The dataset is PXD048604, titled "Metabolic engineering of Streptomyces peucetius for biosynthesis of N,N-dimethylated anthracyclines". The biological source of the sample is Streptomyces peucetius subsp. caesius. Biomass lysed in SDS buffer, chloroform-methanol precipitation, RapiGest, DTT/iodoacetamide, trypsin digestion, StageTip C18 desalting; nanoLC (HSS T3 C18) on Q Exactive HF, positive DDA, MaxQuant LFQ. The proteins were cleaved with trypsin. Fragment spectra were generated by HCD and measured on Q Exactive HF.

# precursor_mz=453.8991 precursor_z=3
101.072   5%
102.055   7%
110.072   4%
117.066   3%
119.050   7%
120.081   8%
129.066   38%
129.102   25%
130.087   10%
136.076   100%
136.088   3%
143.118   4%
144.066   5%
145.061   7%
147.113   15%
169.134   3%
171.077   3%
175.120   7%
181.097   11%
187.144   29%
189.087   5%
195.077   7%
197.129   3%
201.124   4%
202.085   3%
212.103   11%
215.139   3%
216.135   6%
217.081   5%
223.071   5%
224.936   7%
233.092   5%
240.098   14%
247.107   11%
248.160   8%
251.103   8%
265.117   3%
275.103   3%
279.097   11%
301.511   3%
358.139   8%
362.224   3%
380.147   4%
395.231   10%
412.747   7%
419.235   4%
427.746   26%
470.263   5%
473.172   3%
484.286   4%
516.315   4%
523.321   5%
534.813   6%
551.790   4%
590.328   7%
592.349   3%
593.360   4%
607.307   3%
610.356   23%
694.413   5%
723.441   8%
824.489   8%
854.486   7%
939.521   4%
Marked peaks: 147.113 is y1 +K, 248.160 is y2 +T, 395.231 is y3 +F, 523.321 is y4 +K, 610.356 is y5 +S, 723.441 is y6 +L, 362.224 is y6++, 824.489 is y7 +T, 412.747 is y7++, 939.521 is y8 +D, 470.263 is y8++, 551.790 is y9++ +Y, 129.102 is y1-H2O, 130.087 is y1-NH3, 592.349 is y5-H2O, 607.307 is y10-NH3++, 240.098 is b2-H2O, 102.055 is a1, 187.144 is TL-CO internal, 189.087 is DT-CO internal, 197.129 is TL-H2O internal, 201.124 is LS internal, 215.139 is TL internal, 216.135 is SK internal, 217.081 is DT internal, 251.103 is YD-CO internal, 279.097 is YD internal, 380.147 is YDT internal, 101.072 is Q immonium, 120.081 is F immonium, 136.076 is Y immonium
Plausible peptides:
* EQYDTLSKFTK, confident
PTMs: none
Intensity explained: 60%
Bonds covered: 9 of 10
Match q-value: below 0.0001
Source protein: Iron-siderophore ABC transporter substrate-binding protein (OGH68_30810, A0ABY6IEI3)
Position in protein: 151-161
Taxon: Streptomyces peucetius
Measured neutral mass: 1358.675 Da
Residues whose order the peaks leave open: E1-Q2